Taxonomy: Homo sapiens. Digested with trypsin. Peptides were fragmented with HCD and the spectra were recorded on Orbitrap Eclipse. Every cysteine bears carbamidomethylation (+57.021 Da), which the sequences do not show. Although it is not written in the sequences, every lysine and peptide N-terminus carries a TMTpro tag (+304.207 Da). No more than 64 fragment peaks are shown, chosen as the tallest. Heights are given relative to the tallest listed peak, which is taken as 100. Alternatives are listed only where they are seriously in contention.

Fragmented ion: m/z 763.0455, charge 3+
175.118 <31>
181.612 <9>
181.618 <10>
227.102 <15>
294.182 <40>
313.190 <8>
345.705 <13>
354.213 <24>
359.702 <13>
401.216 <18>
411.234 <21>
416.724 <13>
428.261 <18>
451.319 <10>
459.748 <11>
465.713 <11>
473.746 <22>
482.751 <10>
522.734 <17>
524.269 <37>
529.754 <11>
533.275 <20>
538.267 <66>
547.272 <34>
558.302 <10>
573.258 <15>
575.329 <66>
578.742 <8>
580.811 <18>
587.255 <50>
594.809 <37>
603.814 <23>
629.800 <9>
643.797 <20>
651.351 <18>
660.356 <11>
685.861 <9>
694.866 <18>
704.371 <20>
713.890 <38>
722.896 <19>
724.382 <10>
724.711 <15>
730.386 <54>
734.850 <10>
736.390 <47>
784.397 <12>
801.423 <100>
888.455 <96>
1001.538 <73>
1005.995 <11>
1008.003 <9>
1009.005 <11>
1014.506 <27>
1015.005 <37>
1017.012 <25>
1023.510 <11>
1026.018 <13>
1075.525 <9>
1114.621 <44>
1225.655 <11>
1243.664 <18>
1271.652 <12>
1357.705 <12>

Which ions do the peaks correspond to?
175.118 = y1 +R | 428.261 = y4 +GPV | 575.329 = y5 +F | 704.371 = y6 +E | 801.423 = y7 +P | 401.216 = y7^2 | 888.455 = y8 +S | 1001.538 = y9 +L | 1114.621 = y10 +L | 1243.664 = y11 +E | 1357.705 = y12 +N | 465.713 = b5^2 | 522.734 = b6^2 +N | 587.255 = b7^2 +E | 643.797 = b8^2 +L | 354.213 = y3-NH3 | 411.234 = y4-NH3 | 558.302 = y5-NH3 | 784.397 = y7-NH3 | 1225.655 = y11-H2O | 294.182 = b3-H3PO4^2 | 359.702 = b4-H3PO4^2 | 416.724 = b5-H3PO4^2 | 473.746 = b6-H3PO4^2 | 1075.525 = b7-H3PO4 | 538.267 = b7-H3PO4^2 | 578.742 = b7-NH3^2 | 594.809 = b8-H3PO4^2 | 651.351 = b9-H3PO4^2 | 694.866 = b10-H3PO4^2 | 734.850 = b10-H2O^2 | 730.386 = precursor-H3PO4^3 | 227.102 = int PE

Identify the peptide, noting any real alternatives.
{"RGS(ph)MNNELLSPEFGPVR": "high, 99%"}